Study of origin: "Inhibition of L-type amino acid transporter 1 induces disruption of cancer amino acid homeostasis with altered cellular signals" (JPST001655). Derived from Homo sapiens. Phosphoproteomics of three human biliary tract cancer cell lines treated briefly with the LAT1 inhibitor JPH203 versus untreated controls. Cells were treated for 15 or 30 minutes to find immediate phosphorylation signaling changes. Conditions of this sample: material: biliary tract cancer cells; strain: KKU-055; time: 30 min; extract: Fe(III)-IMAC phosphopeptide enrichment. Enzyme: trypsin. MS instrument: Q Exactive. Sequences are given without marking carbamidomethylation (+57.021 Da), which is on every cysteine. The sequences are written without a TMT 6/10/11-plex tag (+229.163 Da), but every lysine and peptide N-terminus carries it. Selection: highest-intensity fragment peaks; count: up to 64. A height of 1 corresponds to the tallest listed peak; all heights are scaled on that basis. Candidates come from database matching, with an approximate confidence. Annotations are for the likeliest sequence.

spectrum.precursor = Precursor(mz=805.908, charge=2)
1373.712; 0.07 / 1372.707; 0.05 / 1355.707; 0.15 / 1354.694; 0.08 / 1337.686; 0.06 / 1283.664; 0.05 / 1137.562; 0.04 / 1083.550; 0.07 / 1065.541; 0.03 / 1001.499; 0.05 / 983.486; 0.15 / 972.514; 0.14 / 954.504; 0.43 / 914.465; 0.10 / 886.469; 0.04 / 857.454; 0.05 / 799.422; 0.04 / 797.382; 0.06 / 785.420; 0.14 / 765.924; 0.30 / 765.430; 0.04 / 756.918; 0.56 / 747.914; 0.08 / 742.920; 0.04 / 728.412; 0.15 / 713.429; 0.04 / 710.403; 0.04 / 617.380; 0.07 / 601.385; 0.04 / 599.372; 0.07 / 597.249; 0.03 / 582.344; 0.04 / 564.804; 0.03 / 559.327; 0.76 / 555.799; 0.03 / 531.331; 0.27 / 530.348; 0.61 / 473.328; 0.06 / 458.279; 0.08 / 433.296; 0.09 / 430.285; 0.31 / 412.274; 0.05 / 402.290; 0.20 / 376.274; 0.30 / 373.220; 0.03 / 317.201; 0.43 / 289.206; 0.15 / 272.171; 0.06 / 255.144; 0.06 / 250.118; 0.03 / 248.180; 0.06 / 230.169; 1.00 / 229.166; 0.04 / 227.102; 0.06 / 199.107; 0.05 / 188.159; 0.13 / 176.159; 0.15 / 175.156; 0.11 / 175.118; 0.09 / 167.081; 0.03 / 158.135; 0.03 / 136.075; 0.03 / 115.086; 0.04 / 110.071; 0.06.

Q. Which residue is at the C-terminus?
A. The residue is lysine (K).

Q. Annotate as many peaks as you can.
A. 376.274 y1 | 433.296 y2 | 530.348 y3 | 317.201 b1 | 430.285 b2 | 559.327 b3 | 785.420 b5 | 914.465 b6 | 599.372 y4-H3PO4 | 728.412 y5-H3PO4 | 857.454 y6-H3PO4 | 954.504 y7-H3PO4 | 1083.550 y8-H3PO4 | 412.274 b2-H2O | 983.486 b7-H3PO4 | 1137.562 b9-H3PO4 | 289.206 a1 | 402.290 a2 | 531.331 a3 | 886.469 a6 | 756.918 precursor-H3PO4^2 | 199.107 int(EP-CO) | 227.102 int(EP) | 230.169 whole tag

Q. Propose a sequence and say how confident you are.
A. SLEPEES(ph)PGK
Assignment confidence: 99%

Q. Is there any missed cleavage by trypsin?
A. No, none.